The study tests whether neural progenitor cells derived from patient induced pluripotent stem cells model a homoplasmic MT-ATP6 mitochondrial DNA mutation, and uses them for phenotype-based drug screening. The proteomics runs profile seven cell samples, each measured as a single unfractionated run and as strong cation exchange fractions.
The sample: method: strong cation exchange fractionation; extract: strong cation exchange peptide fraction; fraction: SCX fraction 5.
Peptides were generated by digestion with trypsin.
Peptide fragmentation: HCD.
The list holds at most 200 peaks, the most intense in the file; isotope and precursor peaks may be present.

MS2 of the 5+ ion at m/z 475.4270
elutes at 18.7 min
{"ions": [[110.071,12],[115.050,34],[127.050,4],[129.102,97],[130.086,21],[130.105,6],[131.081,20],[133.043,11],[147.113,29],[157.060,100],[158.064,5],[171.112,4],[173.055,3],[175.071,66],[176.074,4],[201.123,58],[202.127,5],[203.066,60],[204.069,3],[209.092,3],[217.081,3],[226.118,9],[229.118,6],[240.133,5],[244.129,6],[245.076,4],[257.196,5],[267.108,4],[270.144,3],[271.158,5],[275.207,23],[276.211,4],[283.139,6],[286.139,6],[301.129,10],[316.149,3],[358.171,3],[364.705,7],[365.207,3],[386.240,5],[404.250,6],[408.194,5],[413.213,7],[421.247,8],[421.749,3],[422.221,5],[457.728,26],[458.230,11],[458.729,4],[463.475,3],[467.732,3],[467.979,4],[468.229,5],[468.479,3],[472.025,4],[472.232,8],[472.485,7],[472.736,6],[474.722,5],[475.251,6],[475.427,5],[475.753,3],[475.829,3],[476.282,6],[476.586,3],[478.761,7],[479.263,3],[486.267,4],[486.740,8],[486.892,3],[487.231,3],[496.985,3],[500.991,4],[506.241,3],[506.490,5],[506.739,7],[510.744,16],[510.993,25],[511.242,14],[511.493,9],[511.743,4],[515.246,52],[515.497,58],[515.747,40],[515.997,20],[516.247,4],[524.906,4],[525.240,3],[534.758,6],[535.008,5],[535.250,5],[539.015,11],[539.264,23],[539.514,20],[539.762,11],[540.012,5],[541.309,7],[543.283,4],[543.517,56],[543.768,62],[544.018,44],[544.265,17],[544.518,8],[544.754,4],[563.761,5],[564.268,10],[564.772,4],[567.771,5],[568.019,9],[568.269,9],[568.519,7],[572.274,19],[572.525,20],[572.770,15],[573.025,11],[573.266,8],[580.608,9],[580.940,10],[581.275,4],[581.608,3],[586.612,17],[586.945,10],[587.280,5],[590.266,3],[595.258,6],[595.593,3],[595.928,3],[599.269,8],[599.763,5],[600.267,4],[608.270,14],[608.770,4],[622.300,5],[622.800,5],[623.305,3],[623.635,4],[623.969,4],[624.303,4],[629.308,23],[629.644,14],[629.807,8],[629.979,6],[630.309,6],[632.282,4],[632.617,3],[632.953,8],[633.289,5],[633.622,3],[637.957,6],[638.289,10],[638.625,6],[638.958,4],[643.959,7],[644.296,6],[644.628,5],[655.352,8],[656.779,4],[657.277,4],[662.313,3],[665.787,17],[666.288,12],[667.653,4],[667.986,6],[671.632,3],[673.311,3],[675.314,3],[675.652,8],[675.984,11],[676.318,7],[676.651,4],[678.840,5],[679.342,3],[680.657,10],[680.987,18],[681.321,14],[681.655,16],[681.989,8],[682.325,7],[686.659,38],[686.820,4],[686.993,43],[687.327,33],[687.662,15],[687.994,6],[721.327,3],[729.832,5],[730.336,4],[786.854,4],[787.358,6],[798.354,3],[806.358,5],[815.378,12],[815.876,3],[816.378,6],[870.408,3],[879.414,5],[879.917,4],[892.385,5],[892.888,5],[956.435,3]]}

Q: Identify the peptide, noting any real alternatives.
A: SDIGDKGKNKDEGDVC[+57.0215]NHEKK
Conf.: firm, 99%

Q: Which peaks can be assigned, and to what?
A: {"129.10": "y1-H2O", "175.07": "a2", "203.07": "b2", "515.25": "y8^2+", "686.99": "y18^3+ 13C", "515.75": "y8^2+ 13C", "686.66": "y18^3+", "687.33": "y18^3+ 13C2", "147.11": "y1", "457.73": "y7^2+", "629.31": "y16^3+", "275.21": "y2", "130.09": "y1-NH3", "665.79": "y11^2+", "586.61": "y15^3+", "687.66": "y18^3+ 13C3", "629.64": "y16^3+ 13C", "608.27": "y10^2+", "110.07": "imm. H", "666.29": "y11^2+ 13C", "815.38": "y6", "458.23": "y7^2+ 13C", "133.04": "imm. C(cam)", "586.95": "y15^3+ 13C", "655.35": "y5", "599.27": "b6-NH3", "541.31": "y4", "787.36": "y13^2+ 13C", "130.11": "y1-H2O 13C", "630.31": "y16^3+ 13C3", "404.25": "y3", "286.14": "internal-DIG", "816.38": "y6 13C", "667.99": "y17^3+ 13C", "629.98": "y16^3+ 13C2", "475.43": "parent^5+", "587.28": "y15^3+ 13C2", "879.41": "y15^2+", "386.24": "y3-H2O", "599.76": "y10-NH3^2+", "408.19": "y6^2+", "271.16": "y4^2+", "729.83": "y12^2+", "257.20": "y2-H2O", "486.27": "internal-KNKD", "458.73": "y7^2+ 13C2", "730.34": "y12^2+ 13C", "786.85": "y13^2+", "516.25": "y8^2+ 13C2", "879.92": "y15^2+ 13C", "176.07": "a2 13C", "656.78": "y11-H2O^2+", "608.77": "y10^2+ 13C", "524.91": "y13^3+", "472.03": "parent-NH3^5+", "657.28": "y11-H2O^2+ 13C", "667.65": "y17^3+", "276.21": "y2 13C", "600.27": "y10-NH3^2+ 13C", "487.23": "b14^3+", "358.17": "internal-NKD", "316.15": "b3", "673.31": "b7", "870.41": "y15-H2O^2+", "798.35": "y6-NH3", "486.89": "y12^3+", "506.24": "y8-H2O^2+", "204.07": "b2 13C", "721.33": "b14-H2O^2+", "525.24": "y13^3+ 13C"}

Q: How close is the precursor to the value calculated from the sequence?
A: Calc. m/z 475.4278, error -1.7 ppm.

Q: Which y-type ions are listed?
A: y1, y2, y3, y4, y5, y6, y7, y8, y10, y11, y12, y13, y15, y16, y17 and y18.

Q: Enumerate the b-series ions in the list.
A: b2, b3, b7 and b14.

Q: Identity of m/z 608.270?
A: Ion: y10^2+. m/z: 608.270. Corresponds to the last 10 residues (EGDVCNHEKK), charge 2+.